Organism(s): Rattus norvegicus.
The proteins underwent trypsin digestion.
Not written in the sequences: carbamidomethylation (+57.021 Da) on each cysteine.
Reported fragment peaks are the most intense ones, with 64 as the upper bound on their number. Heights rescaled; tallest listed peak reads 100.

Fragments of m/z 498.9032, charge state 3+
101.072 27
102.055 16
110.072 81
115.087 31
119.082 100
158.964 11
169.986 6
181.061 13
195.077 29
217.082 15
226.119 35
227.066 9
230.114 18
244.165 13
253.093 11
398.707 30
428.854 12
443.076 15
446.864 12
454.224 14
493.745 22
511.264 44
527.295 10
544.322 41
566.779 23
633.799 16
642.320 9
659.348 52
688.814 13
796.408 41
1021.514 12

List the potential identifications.
TQDEPQHDSGRPK (prob. 99%)

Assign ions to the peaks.
244.165	y2
544.322	y5
659.348	y6
796.408	y7
398.707	y7++
1021.514	y9
511.264	y9++
230.114	b2
527.295	y5-NH3
642.320	y6-NH3
454.224	y8-NH3++
566.779	y10-H2O++
688.814	y12-NH3++
226.119	int(PQ)
253.093	int(HD)
101.072	Imm-Q
102.055	Imm-E
110.072	Imm-H

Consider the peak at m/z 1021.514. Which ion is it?
Assignment for m/z 1021.514: y9, i.e. the last 9 residues (PQHDSGRPK), charge 1+.

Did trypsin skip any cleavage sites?
No missed cleavages.